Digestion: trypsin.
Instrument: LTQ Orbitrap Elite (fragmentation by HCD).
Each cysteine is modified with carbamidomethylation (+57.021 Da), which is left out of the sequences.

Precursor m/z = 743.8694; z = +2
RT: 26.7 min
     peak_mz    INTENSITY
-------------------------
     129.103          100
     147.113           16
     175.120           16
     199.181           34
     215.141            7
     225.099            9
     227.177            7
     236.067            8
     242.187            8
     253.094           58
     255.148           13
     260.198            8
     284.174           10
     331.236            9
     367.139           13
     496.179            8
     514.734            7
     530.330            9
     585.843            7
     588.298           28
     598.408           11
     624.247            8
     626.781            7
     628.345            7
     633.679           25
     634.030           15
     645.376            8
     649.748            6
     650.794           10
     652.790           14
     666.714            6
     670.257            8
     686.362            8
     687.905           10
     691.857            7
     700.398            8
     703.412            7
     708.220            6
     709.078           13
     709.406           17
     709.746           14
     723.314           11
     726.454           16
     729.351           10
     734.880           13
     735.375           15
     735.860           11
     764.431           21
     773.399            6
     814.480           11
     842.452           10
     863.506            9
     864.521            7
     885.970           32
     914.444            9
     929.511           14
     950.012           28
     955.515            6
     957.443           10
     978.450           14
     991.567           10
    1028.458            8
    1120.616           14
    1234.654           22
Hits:
* DHNEQVSFAQAIK (near certain)
Chemical formula: C64H99N19O22 | Mass error: +2.0 ppm | Share of listed intensity explained: 43% | Backbone bonds with an ion: 11 of 12 | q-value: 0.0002 | Observed mass: 1485.724 Da
Peaks accounted for: y1 at 147.113, y2 at 260.198, y3 at 331.236, y5 at 530.330, y7 at 764.431, y8 at 863.506, y9 at 991.567, y10 at 1120.616, y11 at 1234.654, y12++ at 686.362, b2 at 253.094, b3 at 367.139, b4 at 496.179, b5 at 624.247, b6 at 723.314, b9 at 1028.458, b9++ at 514.734, y1-H2O at 129.103, y2-H2O at 242.187, a2 at 225.099, prec-H2O++ at 734.880, prec-NH3++ at 735.375